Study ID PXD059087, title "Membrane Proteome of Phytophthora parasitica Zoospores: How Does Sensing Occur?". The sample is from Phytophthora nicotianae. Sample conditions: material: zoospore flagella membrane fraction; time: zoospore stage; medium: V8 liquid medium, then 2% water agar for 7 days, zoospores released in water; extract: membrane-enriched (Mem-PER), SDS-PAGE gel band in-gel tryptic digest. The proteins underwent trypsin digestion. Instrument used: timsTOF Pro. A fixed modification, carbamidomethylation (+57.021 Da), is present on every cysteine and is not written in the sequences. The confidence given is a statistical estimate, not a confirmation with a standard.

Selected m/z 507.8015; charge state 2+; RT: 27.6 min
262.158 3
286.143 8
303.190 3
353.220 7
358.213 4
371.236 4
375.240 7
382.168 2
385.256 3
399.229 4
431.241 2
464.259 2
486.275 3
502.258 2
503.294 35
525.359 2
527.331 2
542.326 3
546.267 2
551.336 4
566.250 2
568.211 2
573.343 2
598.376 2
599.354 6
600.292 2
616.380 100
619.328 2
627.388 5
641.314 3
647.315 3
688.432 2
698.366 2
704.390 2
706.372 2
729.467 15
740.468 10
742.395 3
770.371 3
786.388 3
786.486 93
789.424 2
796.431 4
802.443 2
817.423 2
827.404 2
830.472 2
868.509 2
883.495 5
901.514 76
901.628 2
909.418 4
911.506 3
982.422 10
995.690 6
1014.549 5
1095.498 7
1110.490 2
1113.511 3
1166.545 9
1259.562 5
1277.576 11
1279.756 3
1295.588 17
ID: LDGILQISR, confident
Mods: none | Error: +1.5 ppm | Cleavages seen: 6 of 8 | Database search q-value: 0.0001 | Order not fixed by the main ion series: I7-R9
Matched peaks:
262.158 3 ?
286.143 8 b3
303.190 3 ?
353.220 7 ?
358.213 4 y3-NH3
371.236 4 ?
375.240 7 y3
382.168 2 ?
385.256 3 ?
399.229 4 b4
431.241 2 ?
464.259 2 ?
486.275 3 y4-NH3
502.258 2 ?
503.294 35 y4
525.359 2 ?
527.331 2 ?
542.326 3 ?
546.267 2 ?
551.336 4 ?
566.250 2 ?
568.211 2 ?
573.343 2 ?
598.376 2 y5-H2O
599.354 6 y5-NH3
600.292 2 ?
616.380 100 y5
619.328 2 ?
627.388 5 ?
641.314 3 ?
647.315 3 ?
688.432 2 ?
698.366 2 ?
704.390 2 ?
706.372 2 ?
729.467 15 y6
740.468 10 ?
742.395 3 ?
770.371 3 ?
786.388 3 ?
786.486 93 y7
789.424 2 ?
796.431 4 ?
802.443 2 ?
817.423 2 ?
827.404 2 ?
830.472 2 ?
868.509 2 ?
883.495 5 y8-H2O
901.514 76 y8
901.628 2 ?
909.418 4 ?
911.506 3 ?
982.422 10 ?
995.690 6 ?
1014.549 5 ?
1095.498 7 ?
1110.490 2 ?
1113.511 3 ?
1166.545 9 ?
1259.562 5 ?
1277.576 11 ?
1279.756 3 ?
1295.588 17 ?